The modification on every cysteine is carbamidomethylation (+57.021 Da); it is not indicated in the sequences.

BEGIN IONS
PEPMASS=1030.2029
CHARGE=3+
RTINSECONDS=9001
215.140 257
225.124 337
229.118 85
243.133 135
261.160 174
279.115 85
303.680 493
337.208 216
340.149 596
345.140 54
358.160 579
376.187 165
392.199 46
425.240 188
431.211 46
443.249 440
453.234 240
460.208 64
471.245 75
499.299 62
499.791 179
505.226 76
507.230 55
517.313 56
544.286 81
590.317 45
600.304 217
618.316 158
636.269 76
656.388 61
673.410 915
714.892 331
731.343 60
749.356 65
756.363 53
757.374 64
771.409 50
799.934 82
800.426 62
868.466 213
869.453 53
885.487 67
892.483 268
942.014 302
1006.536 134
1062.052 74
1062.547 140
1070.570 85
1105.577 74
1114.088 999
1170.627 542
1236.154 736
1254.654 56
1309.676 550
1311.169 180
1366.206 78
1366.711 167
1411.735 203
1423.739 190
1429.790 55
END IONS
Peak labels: 215.140 a2, 225.124 b2-H2O, 229.118 internal LD, 243.133 b2, 261.160 internal LF, 279.115 internal FM, 337.208 y6++, 340.149 b3-H2O, 345.140 internal SQE, 358.160 b3, 376.187 internal DLF, 392.199 internal LFM, 443.249 y8++, 453.234 b4-H2O, 471.245 b4, 499.791 y9++, 507.230 internal DLFM, 590.317 a5, 600.304 b5-H2O, 618.316 b5, 656.388 y6-NH3, 673.410 y6, 714.892 y12++, 731.343 b6-H2O, 749.356 b6, 771.409 y7-NH3, 799.934 y14++, 868.466 y8-NH3, 885.487 y8, 892.483 y16++, 942.014 y17++, 1006.536 y18++, 1062.052 y19-NH3++, 1062.547 y19-NH3++ M+1, 1070.570 y19++, 1105.577 y20-NH3++, 1114.088 y20++, 1170.627 y21++, 1236.154 y22++, 1309.676 y23++, 1366.206 y24++, 1366.711 y24++ M+1, 1411.735 y12-NH3, 1423.739 y25++
Top hit: ELDLFMISQEVGQGLPFWLPDGATIRR
Match probability: 99%
Precursor error: +0.5 ppm
Intensity explained: 86%
Protein: Threonine--tRNA ligase (thrS, Q8DT12)
Position in protein: 249-275
Taxon: Streptococcus mutans
Measured neutral mass: 3087.587 Da
Order not shown by the fragments: E1-L2, G12-Q13, G14-L15, P16-W18, P20-D21, G22-R27

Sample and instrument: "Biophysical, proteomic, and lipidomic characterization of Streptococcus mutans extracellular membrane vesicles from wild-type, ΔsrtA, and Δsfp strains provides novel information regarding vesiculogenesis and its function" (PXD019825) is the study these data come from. organism=Streptococcus mutans serotype C. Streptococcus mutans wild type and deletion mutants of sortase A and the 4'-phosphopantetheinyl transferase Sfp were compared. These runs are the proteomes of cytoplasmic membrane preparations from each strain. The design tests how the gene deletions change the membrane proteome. Sample details: material: cytoplasmic membrane; medium: Terleckyj defined medium; genotype: wild type. The sample was digested using trypsin. Instrument of acquisition: Q Exactive HF.